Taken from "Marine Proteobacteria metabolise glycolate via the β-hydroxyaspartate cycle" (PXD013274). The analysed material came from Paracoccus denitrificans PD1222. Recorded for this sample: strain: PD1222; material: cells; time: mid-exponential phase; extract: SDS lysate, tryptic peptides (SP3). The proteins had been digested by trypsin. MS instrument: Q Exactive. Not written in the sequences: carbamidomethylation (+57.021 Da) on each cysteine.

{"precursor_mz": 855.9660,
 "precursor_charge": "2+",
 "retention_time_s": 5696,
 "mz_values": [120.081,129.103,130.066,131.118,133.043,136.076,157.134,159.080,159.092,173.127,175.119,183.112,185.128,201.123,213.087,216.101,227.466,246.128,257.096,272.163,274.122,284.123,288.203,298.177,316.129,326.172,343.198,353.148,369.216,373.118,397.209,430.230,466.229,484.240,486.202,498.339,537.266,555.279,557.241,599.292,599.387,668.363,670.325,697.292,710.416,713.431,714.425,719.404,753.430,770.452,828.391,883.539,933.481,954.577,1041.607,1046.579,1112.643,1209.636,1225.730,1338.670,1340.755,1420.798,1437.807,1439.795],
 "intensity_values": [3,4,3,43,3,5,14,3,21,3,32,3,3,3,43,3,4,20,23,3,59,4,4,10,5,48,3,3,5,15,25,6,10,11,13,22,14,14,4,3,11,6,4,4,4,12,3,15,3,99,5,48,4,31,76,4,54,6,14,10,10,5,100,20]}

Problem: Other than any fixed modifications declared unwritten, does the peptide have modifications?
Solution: No, none to report.

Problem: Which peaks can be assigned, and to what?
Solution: y1 175.119, y2 288.203, y4 498.339, y5 599.387, y6 713.431, y7 770.452, y8 883.539, y9 954.577, y10 1041.607, y11 1112.643, y12 1225.730, y13 1340.755, y14 1437.807, y14^2 719.404, b2 274.122, b4 486.202, b5 599.292, b6 670.325, b8 828.391, y7-NH3 753.430, a2 246.128, int LA-CO 157.134, int LA 185.128, int PD 213.087, int LAS 272.163, int PDL 326.172, int LASA 343.198, int CPD 373.118, int PDLA 397.209, int PDLAS 484.240, int PDLASA 555.279, immonium C(cam) 133.043

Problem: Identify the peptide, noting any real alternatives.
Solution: ICPDLASAIGNTPLIR
Conf.: confident

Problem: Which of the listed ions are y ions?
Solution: y1, y2, y4, y5, y6, y7, y8, y9, y10, y11, y12, y13 and y14.

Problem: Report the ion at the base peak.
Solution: At m/z 1437.807 the ion is y14, which denotes the last 14 residues (PDLASAIGNTPLIR), charge 1+.

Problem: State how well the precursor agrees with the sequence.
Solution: The computed m/z is 855.9640; the error is therefore +2.3 ppm.